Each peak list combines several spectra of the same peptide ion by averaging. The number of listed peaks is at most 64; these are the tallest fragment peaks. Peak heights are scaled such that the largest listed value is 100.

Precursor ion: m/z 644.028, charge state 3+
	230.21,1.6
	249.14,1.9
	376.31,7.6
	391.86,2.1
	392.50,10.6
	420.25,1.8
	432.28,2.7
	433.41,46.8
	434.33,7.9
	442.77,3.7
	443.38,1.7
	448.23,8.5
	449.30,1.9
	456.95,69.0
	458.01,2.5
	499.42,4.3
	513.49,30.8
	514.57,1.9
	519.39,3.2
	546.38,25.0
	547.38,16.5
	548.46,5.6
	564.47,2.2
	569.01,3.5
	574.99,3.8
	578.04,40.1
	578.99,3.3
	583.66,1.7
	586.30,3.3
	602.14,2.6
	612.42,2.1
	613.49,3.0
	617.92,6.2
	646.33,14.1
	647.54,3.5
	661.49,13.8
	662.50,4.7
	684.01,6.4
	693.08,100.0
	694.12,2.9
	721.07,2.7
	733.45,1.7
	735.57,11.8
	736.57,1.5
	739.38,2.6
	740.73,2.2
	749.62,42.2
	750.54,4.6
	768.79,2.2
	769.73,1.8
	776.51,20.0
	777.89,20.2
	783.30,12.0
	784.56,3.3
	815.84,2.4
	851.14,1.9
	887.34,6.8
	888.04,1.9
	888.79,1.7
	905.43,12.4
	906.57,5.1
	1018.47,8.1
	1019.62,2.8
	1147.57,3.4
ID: [+229.1629]-AFVVHELEDDLGK[+229.1629] - 99%
Modifications: a TMT 6/10/11-plex tag on the N-terminus and a TMT 6/10/11-plex tag on K13 | Molecular formula: C82[13C]8H142N18[15N]2O26 | Calculated monoisotopic mass: 1929.0613 Da | Share of listed intensity explained: 78% | Order taken from the database: A1-F2
Peak labels: 693.08 (b10 2+) | 456.95 (b6 2+) | 433.41 (y2) | 749.62 (b11 2+) | 578.04 (b8 2+) | 513.49 (b7 2+) | 546.38 (y3) | 777.89 (b12 2+) | 776.51 (y5) | 646.33 (b4) | 661.49 (y4) | 905.43 (y6) | 783.30 (b5) | 392.50 (b5 2+) | 448.23 (b2) | 1018.47 (y7) | 434.33 (y2 isotope) | 376.31 (y1) | 906.57 (y6 isotope) | 662.50 (y4 isotope) | 1147.57 (y8) | 519.39 (a3) | 1019.62 (y7 isotope) | 449.30 (b2 isotope)

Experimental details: Sample organism: Zea mays. Tandem mass spectra were obtained by CID. Fragments were measured at unit resolution, so match them within 0.5 m/z.